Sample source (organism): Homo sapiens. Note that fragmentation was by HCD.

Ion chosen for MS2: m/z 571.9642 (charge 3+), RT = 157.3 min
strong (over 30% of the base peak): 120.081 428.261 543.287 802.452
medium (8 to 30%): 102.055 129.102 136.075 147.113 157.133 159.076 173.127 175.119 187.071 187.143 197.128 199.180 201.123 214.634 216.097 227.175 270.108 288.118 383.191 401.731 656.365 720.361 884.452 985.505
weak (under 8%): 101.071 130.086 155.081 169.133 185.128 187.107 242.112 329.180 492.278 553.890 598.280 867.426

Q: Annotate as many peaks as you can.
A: 175.119 = y1+ | 428.261 = y4+ | 214.634 = y4++ | 543.287 = y5+ | 656.365 = y6+ | 884.452 = y8+ | 985.505 = y9+ | 187.071 = b2+ | 288.118 = b3+ | 867.426 = y8-NH3+ | 270.108 = b3-H2O+ | 383.191 = b4-H2O+ | 598.280 = b6-H2O+ | 159.076 = a2+ | 169.133 = int. PV-CO | 173.127 = int. LS-CO | 197.128 = int. PV | 201.123 = int. LS | 216.097 = int. SQ | 329.180 = int. LSQ | 101.071 = Imm-Q

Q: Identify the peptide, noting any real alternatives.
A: DATLSQITNNIDPVGR
Certainty: very high, 99%

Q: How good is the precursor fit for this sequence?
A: The expected m/z is 571.9637, making the error +0.8 ppm.

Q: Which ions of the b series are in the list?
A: b2 and b3.

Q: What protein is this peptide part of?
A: Guanine nucleotide-binding protein G(I)/G(S)/G(T) subunit beta-1 (GNB1, P62873), residues 27 to 42.